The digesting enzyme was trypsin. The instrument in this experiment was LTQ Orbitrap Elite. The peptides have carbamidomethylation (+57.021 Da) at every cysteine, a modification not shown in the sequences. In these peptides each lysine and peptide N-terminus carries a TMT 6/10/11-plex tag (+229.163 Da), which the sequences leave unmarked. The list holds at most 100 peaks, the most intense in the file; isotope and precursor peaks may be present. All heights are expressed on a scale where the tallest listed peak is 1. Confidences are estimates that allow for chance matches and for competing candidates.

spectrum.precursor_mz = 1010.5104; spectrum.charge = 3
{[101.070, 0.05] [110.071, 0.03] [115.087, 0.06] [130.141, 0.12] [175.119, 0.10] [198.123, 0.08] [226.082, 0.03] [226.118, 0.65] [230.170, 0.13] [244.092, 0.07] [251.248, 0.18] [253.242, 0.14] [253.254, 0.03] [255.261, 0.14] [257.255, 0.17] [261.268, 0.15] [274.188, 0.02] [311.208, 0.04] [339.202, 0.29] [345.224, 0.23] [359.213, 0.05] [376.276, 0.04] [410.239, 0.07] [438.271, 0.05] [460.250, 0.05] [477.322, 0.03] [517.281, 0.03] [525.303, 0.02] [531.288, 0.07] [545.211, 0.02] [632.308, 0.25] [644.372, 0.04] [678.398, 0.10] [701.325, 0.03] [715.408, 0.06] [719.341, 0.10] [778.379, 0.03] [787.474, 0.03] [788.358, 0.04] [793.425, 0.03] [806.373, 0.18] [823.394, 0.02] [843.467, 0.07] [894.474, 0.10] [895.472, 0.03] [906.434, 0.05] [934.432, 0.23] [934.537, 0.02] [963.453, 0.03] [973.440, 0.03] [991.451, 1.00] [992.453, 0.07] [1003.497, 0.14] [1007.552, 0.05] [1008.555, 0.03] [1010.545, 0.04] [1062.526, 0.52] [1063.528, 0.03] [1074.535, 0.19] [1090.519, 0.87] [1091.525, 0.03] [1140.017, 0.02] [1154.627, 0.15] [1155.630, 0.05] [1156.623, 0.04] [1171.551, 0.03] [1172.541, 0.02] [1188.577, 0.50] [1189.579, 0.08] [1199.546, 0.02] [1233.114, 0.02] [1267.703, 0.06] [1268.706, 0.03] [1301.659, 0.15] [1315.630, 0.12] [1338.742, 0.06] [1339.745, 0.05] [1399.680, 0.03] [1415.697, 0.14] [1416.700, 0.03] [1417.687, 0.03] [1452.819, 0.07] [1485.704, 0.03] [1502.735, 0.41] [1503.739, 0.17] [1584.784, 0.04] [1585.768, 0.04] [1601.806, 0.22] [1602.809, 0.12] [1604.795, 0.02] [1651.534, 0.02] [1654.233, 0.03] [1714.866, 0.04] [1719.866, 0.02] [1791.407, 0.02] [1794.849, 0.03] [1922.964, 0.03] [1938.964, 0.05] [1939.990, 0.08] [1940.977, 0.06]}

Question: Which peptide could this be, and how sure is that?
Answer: EGTDSSQGVPQIVSNINACQAIADAVR (confidence 99%)

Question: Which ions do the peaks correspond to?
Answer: imm. Q (101.070) | reporter (130.141) | y1 (175.119) | PQ-CO internal (198.123) | PQ internal (226.118) | intact tag (230.170) | y2 (274.188) | PQI internal (339.202) | y3 (345.224) | b1 (359.213) | VPQI internal (438.271) | y4 (460.250) | b3 (517.281) | PQIVS internal (525.303) | y5 (531.288) | b4 (632.308) | y6 (644.372) | b5-H2O (701.325) | y7 (715.408) | b5 (719.341) | a6 (778.379) | b6-H2O (788.358) | b6 (806.373) | y8 (843.467) | a7 (906.434) | b7 (934.432) | a8 (963.453) | b8-H2O (973.440) | b8 (991.451) | b8 isotope (992.453) | y9 (1003.497) | a9 (1062.526) | a9 isotope (1063.528) | y10 (1074.535) | b9 (1090.519) | b9 isotope (1091.525) | y11-NH3 (1171.551) | y11 (1188.577) | y11 isotope (1189.579) | y12 (1301.659) | b11 (1315.630) | y13 (1415.697) | y13 isotope (1416.700) | y14-NH3 (1485.704) | y14 (1502.735) | y14 isotope (1503.739) | y15-NH3 (1584.784) | y15 (1601.806) | y15 isotope (1602.809) | y18-NH3 (1922.964) | b17-NH3 (1938.964) | y18 (1939.990)

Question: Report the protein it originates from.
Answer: T-complex protein 1 subunit eta (MGAL_10B032682, A0A8B6BET1), residues 17 to 43.

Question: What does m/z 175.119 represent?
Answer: For m/z 175.119, the assignment is y1: the last residue (R), charge 1+.